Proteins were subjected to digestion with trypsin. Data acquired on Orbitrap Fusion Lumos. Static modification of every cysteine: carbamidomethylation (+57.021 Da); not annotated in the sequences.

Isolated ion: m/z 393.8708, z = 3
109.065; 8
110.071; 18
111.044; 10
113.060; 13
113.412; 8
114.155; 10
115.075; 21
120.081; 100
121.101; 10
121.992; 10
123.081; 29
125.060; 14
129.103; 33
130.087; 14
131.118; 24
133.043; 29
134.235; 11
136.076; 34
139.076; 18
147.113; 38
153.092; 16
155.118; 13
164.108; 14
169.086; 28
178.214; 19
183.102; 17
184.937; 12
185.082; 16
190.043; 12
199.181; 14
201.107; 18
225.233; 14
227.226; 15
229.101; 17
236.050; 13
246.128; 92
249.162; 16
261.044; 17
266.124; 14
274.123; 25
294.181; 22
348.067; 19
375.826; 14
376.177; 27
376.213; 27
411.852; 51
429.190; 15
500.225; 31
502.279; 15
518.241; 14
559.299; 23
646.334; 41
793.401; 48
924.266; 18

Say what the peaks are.
y1 147.113, y2 294.181, y4 502.279, y5 559.299, y6 646.334, y7 793.401, b2 274.123, y1-H2O 129.103, y1-NH3 130.087, a2 246.128, int. GHA 266.124, int. FSGH 429.190, immonium H 110.071, immonium F 120.081, immonium C(cam) 133.043

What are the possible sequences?
* ICLFSGHAFK, 0.99